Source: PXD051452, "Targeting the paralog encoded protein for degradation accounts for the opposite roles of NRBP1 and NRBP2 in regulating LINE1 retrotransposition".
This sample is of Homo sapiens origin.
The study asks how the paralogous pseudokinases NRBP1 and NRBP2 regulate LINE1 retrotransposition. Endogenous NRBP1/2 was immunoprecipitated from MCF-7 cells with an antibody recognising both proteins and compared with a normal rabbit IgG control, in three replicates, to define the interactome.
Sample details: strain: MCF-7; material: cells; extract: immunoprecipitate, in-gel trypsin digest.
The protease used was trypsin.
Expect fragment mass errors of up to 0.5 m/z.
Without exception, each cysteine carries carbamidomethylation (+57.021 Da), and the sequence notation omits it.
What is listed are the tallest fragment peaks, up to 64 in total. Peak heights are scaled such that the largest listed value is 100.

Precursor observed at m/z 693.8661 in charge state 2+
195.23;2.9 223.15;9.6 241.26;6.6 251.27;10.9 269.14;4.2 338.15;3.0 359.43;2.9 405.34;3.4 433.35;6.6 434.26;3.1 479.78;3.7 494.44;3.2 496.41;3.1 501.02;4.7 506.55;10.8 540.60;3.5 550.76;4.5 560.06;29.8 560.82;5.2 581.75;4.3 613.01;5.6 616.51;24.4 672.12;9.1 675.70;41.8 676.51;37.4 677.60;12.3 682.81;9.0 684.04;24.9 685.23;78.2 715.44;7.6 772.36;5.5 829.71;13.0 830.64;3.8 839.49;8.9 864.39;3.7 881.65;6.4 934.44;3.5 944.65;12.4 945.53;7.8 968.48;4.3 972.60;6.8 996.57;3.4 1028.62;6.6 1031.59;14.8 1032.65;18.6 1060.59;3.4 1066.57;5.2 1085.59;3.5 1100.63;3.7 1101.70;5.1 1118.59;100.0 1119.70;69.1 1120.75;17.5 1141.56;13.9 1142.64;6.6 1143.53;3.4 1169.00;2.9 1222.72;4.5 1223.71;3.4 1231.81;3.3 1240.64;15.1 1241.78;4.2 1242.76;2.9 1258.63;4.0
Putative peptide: [+42.0106]-LISSDGHEFIVK (prob. 0.75)
Precursor neutral mass: 1385.718 Da
Marked peaks:
- 241.26: a2
- 251.27: b2-H2O
- 269.14: b2
- 338.15: b3-H2O
- 359.43: y3
- 506.55: y4
- 560.06: y10(2+)
- 616.51: y11(2+)
- 685.23: prec-H2O(2+)
- 772.36: y6
- 829.71: y7
- 830.64: y7 M+1
- 881.65: b8
- 944.65: y8
- 945.53: y8 M+1
- 1028.62: b9
- 1031.59: y9
- 1100.63: y10-H2O
- 1101.70: y10-NH3
- 1118.59: y10
- 1119.70: y10 M+1
- 1141.56: b10
- 1142.64: b10 M+1
- 1222.72: b11-H2O
- 1223.71: b11-H2O M+1
- 1231.81: y11
- 1240.64: b11
- 1241.78: b11 M+1